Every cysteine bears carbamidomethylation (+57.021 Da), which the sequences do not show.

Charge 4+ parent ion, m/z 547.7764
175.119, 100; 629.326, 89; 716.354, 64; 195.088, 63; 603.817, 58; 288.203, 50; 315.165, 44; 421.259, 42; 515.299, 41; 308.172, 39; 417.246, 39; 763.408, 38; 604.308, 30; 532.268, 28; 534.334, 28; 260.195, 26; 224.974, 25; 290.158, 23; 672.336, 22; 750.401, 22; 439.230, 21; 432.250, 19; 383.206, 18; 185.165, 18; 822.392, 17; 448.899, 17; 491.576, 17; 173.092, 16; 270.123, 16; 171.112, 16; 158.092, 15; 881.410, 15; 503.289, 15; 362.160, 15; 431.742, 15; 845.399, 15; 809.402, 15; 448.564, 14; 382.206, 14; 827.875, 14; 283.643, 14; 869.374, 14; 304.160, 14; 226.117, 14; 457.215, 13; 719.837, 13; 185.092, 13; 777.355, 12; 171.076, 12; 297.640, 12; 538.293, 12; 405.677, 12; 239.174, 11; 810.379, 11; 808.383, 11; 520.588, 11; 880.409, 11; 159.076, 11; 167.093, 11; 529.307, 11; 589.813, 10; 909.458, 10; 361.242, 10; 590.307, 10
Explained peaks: 158.092 -> y1-NH3; 167.093 -> a2; 171.112 -> internal GI; 175.119 -> y1; 185.092 -> internal SP; 195.088 -> b2; 288.203 -> y2; 290.158 -> b3-H2O; 308.172 -> b3; 315.165 -> y5++; 417.246 -> y3; 421.259 -> b4; 448.564 -> b12+++; 448.899 -> b12+++ M+1; 457.215 -> internal GRNE; 491.576 -> b13+++; 520.588 -> b14+++; 532.268 -> y4; 534.334 -> b5; 603.817 -> b11++; 629.326 -> y5; 672.336 -> b12++; 716.354 -> y6; 719.837 -> y12++; 750.401 -> b7; 777.355 -> y13++; 827.875 -> y14++; 845.399 -> y7
ID: HGILLTDGRNEHESPDELR
Certainty: 99%
Not ruled out: none
Modified residues: none | Theoretical neutral mass: 2187.0669 Da | Precursor mass error: +4.4 ppm | Intensity explained: 60% | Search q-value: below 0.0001 | Precursor neutral mass: 2187.076 Da | Residues the ladder does not order: H1-G2, G8-E11

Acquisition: Sample organism: Streptomyces peucetius subsp. caesius. Cleaved with trypsin. MS2 spectra: HCD, acquired on Q Exactive HF.